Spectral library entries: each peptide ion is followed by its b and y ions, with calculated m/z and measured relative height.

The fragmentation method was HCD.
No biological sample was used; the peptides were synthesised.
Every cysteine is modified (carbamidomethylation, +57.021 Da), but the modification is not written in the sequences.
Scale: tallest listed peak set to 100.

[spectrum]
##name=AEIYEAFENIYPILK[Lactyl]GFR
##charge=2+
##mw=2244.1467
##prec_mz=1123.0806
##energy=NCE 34
      m/z INTENSITY Annotation
  175.119      67.8        y1
  201.087      29.6        b2
  314.171      27.0        b3
  902.546     100.0        y7
 1065.609      75.9        y8
 1292.736      23.9       y10
 1421.779      45.5       y11
 1568.847      53.9       y12

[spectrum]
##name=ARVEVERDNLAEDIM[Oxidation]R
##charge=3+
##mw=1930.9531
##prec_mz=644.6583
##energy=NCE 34
      m/z INTENSITY Annotation
  175.119      35.2        y1
  228.146       5.3        b2
  420.738       3.1      b7^2
  435.238      16.9        y3
  456.257       8.8        b4
  478.251      15.8      b8^2
  535.273       8.0      b9^2
  550.265       4.1        y4
  555.325       4.1        b5
  591.815       3.1     b10^2
  624.804       2.3     y10^2
  627.333       5.6     b11^2
  679.308       4.0        y5
  684.367       9.1        b6
  689.325       1.9     y11^2
  691.855      11.5     b12^2
  738.859       2.7     y12^2
  749.368     100.0     b13^2
  803.380       4.0     y13^2
  805.910      11.9     b14^2
  852.915       5.9     y14^2
  863.429       3.4        y7
  879.428       4.9     b15^2
  955.496       1.7        b8
 1092.499       1.8        y9

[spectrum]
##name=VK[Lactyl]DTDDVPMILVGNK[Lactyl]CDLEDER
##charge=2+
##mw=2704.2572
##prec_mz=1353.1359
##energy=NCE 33
      m/z INTENSITY Annotation
  175.119      87.7        y1
  300.192     100.0        b2
  304.162      91.6        y2
  415.219      51.4        b3
  419.188      20.5        y3
  661.315      59.0        y5
  746.320      49.7        b6
  845.389      35.5        b7

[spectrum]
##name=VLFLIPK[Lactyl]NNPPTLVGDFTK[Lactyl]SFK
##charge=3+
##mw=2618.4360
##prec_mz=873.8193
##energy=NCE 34
      m/z INTENSITY Annotation
  147.113      18.1        y1
  213.160      78.6        b2
  294.181      15.2        y2
  360.228     100.0        b3
  381.213      35.7        y3
  473.312      60.6        b4
  581.329      14.6        y4
  586.396      20.1        b5
  682.377      19.0        y5
  754.903      49.8     y13^2
  829.445      24.0        y6
  944.472      17.4        y7
 1001.494      86.8        y8
 1017.531      20.9     y17^2
 1100.562      42.9        y9
 1213.646      15.9       y10
 1411.747      48.8       y12
 1508.800      66.0       y13

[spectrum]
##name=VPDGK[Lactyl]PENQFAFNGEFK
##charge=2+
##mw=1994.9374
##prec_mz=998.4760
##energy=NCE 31
      m/z INTENSITY Annotation
  147.113      17.8        y1
  197.128      12.6        b2
  294.181      23.3        y2
  312.155      10.7        b3
  369.177      15.7        b4
  423.224       3.4        y3
  480.235      14.8      y8^2
  480.245      14.8        y4
  519.249       7.4      b9^2
  544.264       1.9      y9^2
  569.293      42.6        b5
  594.288      22.6        y5
  601.285       0.2     y10^2
  628.301       1.9     b11^2
  666.346       8.3        b6
  701.836       1.1     b12^2
  714.333      11.2     y12^2
  741.357      23.7        y6
  787.368       0.2     b14^2
  812.394      15.1        y7
  814.391       4.8     y13^2
  909.431       2.8        b8
  948.942      17.9     y16^2
  959.462      13.0        y8
 1087.521       4.8        y9
 1184.558       5.5       b10
 1201.564       6.6       y10
 1255.595       0.6       b11
 1330.606       6.7       y11
 1402.664       1.0       b12
 1427.659     100.0       y12
 1573.728       0.6       b14
 1627.775       1.9       y13
 1684.797       1.3       y14
 1799.823       3.7       y15
 1896.876       1.1       y16

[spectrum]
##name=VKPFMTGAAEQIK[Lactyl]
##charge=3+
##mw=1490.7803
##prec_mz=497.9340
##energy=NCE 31
      m/z INTENSITY Annotation
  110.071      45.6      y1^2
  228.171      22.5        b2
  325.223       2.2        b3
  330.682      17.0      y5^2
  352.694       4.1      b6^2
  366.200       1.5      y6^2
  394.711       1.0      y7^2
  445.235       3.3      y8^2
  472.292       5.3        b4
  589.319      85.7        y4
  603.332       2.9        b5
  632.816      19.2     y11^2
  660.356     100.0        y5
  696.863      11.7     y12^2
  704.380      17.6        b6
  731.393      40.2        y6
  761.401      12.5        b7
  788.415      84.6        y7
  889.463      38.4        y8
  903.476       0.6        b9
 1020.503      20.4        y9
 1167.571       7.5       y10

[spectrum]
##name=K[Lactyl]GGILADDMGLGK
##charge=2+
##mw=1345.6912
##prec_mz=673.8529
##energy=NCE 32
      m/z INTENSITY Annotation
  147.113      77.6        y1
  204.134     100.0        y2
  258.145      20.9        b2
  315.166      19.3        b3
  317.218      87.4        y3
  364.203      10.9      b7^2
  374.240      55.6        y4
  428.250      68.3        b4
  487.237      16.8      b9^2
  505.280       8.3        y5
  541.334      11.4        b5
  545.284      21.8     y11^2
  600.800      10.8     b12^2
  842.425       3.3        b8
 1032.539       4.6       y10
 1146.582      18.4       y12

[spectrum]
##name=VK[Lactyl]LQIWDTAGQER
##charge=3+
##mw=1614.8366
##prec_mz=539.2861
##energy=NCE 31
      m/z INTENSITY Annotation
  175.119     100.0        y1
  245.124       6.2      y4^2
  271.171       8.6      b4^2
  300.192      33.6        b2
  304.162      12.5        y2
  327.713       1.6      b5^2
  331.167       0.6      y6^2
  388.680       3.6      y7^2
  413.276      24.7        b3
  432.220       9.0        y3
  478.266       8.1      b7^2
  489.242      53.9        y4
  528.790       1.8      b8^2
  541.334      26.1        b4
  560.279      38.5        y5
  592.819       0.8     b10^2
  602.291       0.4     y10^2
  654.419      29.9        b5
  661.326      38.4        y6
  776.353      45.4        y7
  840.498       1.7        b6
  962.433       4.6        y8
 1056.572       1.1        b8

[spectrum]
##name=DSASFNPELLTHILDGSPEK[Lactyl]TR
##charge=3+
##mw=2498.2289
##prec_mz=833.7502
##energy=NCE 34
      m/z INTENSITY Annotation
  175.119      35.4        y1
  203.066      33.3        b2
  274.103      25.5        b3
  361.135      17.6        b4
  476.283      12.0        y3
  662.846      16.1     y11^2
  702.378      41.1        y5
  789.410      14.8        y6
  826.454       7.9     y14^2
  846.432      80.4        y7
  939.502      82.5     y16^2
  961.458      64.9        y8
  996.523      21.5     y17^2
 1070.058      14.3     y18^2
 1074.543     100.0        y9
 1113.574       8.6     y19^2
 1187.627      53.7       y10
 1324.686      47.9       y11
 1425.701      40.3       b13
 1425.733      40.3       y12
 1538.785      13.4       b14
 1538.817      13.4       y13
 1651.901       7.8       y14

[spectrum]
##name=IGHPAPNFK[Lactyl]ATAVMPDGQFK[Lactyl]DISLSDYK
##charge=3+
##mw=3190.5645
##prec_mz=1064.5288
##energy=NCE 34
      m/z INTENSITY Annotation
  147.113      19.1        y1
  171.113       5.6        b2
  308.172      42.0        b3
  310.176      73.4        y2
  405.224       4.1        b4
  425.203      21.5        y3
  476.262      42.3        b5
  512.235      48.9        y4
  517.775      50.2      b9^2
  553.293      33.9     b10^2
  603.817      32.1     b11^2
  625.319      26.2        y5
  639.336      32.4     b12^2
  644.327       3.1     y10^2
  687.357      14.4        b7
  688.870       8.1     b13^2
  712.351      84.0        y6
  754.390       3.4     b14^2
  825.435      45.2        y7
  834.426      46.0        b8
  842.907      40.3     y14^2
  908.427      11.2     y15^2
  940.462      66.0        y8
  993.480       3.4     y17^2
 1034.542      42.5        b9
 1105.579      34.8       b10
 1140.578      46.3        y9
 1206.627      15.9       b11
 1277.664      61.4       b12
 1287.647      45.4       y10
 1376.732      61.4       b13
 1415.705       6.4       y11
 1472.727      53.5       y12
 1507.773      54.3       b14
 1587.754      13.0       y13
 1684.807     100.0       y14
 1815.847      16.1       y15
 1914.915       3.5       y16

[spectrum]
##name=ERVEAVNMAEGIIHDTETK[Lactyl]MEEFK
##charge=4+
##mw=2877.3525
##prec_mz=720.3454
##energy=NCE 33
      m/z INTENSITY Annotation
  147.113       9.5        y1
  286.151       2.7        b2
  294.181      21.1        y2
  342.687       4.2      b6^2
  399.709      10.1      b7^2
  423.224      10.6        y3
  465.229       7.9      b8^2
  492.739       2.9      y7^2
  514.262      13.8        b4
  552.266      11.6        y4
  585.299      47.6        b5
  683.307      17.0        y5
  684.367      36.2        b6
  733.827      26.3     y11^2
  775.393       2.8     b14^2
  790.369      12.0     y12^2
  798.410     100.0        b7
  875.422      30.8     y14^2
  883.423       6.1        y6
  883.431       6.1     b16^2
  929.451      17.3        b8
  939.943      29.9     y15^2
  947.952       2.9     b17^2
  975.462      26.8     y16^2
  984.471      12.0        y7
 1000.488       4.2        b9
 1040.982       4.0     y17^2
 1098.003       6.7     y18^2
 1113.513       2.9        y8
 1214.561      11.1        y9
 1329.588      26.5       y10
 1466.647      21.1       y11
 1579.731       5.0       y12

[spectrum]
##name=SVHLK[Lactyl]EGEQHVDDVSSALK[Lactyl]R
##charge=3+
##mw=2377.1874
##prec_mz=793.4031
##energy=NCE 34
      m/z INTENSITY Annotation
  175.119     100.0        y1
  324.167      28.7        b3
  733.420      26.7        y6
  947.516      14.3        y8
 1062.543      31.6        y9
 1080.532      16.2        b9
 1161.611      19.8       y10

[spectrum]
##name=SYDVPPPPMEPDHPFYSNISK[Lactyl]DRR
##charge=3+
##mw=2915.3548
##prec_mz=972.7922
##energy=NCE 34
      m/z INTENSITY Annotation
  166.114       4.6      y2^2
  175.119      30.9        y1
  251.103      28.2        b2
  331.220      29.9        y2
  366.130     100.0        b3
  727.873      11.7     y11^2
  796.402      63.9     y12^2
  902.442      32.5     y14^2
 1047.554       4.4        y8
 1081.010      29.1     y17^2
 1129.537      57.8     y18^2
 1178.063      31.9     y19^2
 1226.589      35.7     y20^2
 1591.798      19.7       y12